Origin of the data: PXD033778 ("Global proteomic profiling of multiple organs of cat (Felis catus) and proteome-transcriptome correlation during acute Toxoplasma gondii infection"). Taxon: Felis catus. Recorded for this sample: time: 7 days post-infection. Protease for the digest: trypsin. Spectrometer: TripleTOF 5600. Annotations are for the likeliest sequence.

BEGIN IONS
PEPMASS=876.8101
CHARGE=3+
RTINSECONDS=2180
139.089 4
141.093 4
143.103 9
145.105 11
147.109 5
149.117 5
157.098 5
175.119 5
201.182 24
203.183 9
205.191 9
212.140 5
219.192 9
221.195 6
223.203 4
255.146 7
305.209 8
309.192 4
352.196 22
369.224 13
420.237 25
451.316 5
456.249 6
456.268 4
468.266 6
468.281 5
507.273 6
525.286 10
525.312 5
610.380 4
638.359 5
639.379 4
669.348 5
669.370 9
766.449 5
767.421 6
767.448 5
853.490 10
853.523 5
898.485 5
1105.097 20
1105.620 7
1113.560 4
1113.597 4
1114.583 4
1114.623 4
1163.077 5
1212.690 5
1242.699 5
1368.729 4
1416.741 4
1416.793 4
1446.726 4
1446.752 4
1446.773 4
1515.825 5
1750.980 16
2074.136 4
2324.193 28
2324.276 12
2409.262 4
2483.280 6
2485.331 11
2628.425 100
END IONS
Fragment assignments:
y1	175.119
y3	369.224
y4	456.249
y6	669.370
y10	1113.597
y13	1368.729
y21²⁺	1105.097
b1	420.237
b2	507.273
b11	1416.793
b12	1515.825
b17	2074.136
y2-NH3	255.146
y3-NH3	352.196
b8-H2O	1114.623
b9-H2O	1242.699
prec	2628.425
Ranking:
* [iTRAQ8plex]-DSLTSRPAQGVVTTLENVSPPR (90%)
Mods: an iTRAQ 8-plex tag on the N-terminus | Elemental formula: C105[13C]7H190N33[15N]O38 | Theoretical neutral mass: 2627.4185 Da | Explained intensity: 43% | Source protein: Fibronectin (FN1, A0ABI7ZUC0) | Protein positions: 1888-1909 | Taxon: Felis catus | Measured neutral mass: 2627.408 Da | Order not fixed by the main ion series: L3-Q9, G10-V11, T13-E16